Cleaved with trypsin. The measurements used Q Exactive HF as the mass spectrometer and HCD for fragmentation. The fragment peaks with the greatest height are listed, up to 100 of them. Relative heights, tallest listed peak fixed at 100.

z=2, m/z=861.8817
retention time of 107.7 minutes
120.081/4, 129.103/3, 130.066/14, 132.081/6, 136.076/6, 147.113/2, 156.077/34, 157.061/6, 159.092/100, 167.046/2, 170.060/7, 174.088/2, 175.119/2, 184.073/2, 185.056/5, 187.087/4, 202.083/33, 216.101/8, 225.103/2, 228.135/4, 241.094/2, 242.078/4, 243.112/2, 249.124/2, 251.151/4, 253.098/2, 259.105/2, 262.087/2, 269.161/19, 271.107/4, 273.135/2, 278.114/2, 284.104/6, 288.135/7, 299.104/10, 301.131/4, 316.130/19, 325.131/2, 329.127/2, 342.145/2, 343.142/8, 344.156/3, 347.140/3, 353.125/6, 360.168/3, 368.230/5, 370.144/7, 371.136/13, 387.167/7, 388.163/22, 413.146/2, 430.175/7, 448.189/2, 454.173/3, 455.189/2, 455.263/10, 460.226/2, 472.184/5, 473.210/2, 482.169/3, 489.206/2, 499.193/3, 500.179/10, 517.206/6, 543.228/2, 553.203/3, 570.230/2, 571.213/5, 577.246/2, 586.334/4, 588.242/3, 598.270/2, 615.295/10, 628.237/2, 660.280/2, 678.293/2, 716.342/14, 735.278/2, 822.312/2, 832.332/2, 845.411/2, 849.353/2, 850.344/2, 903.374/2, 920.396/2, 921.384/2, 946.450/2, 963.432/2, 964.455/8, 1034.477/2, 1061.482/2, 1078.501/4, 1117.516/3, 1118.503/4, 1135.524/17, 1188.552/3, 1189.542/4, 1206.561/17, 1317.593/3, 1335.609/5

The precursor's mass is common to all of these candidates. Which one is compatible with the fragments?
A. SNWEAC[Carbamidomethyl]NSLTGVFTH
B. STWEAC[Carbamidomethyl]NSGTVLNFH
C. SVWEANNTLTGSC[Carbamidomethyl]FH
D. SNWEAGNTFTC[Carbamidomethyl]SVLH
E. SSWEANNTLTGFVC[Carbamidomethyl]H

Option D: SNWEAGNTFTC[Carbamidomethyl]SVLH.

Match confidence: very high, 99%
Fragment matches: imm(W) (159.09), y1 (156.08), b2 (202.08), b3 (388.16), int WE (316.13), y2 (269.16), y11 (1206.56), y10 (1135.52), y6 (716.34), b3-NH3 (371.14), y5 (615.30), b4-NH3 (500.18), y4 (455.26), y8 (964.46), int NWE (430.18), int WEA (387.17), int WE-CO (288.14), b4 (517.21), y12 (1335.61), y3 (368.23), b2-NH3 (185.06), b5-NH3 (571.21), y11-NH3 (1189.54), y9 (1078.50), imm(F) (120.08), int NW (301.13), y10-NH3 (1118.50), y2-H2O (251.15), a3 (360.17), y12-H2O (1317.59), int C[Carbamidomethyl]SV (347.14), y11-H2O (1188.55), b4-H2O (499.19), y10-H2O (1117.52), int AGNT (344.16), b5 (588.24), int C[Carbamidomethyl]SV-H2O (329.13), a2 (174.09), int NW-CO (273.14), int TC[Carbamidomethyl]SV (448.19), int C[Carbamidomethyl]SVL (460.23), b6-NH3 (628.24), y9-NH3 (1061.48), int TF (249.12), int TC[Carbamidomethyl] (262.09), y8-H2O (946.45), b5-H2O (570.23), b2-H2O (184.07)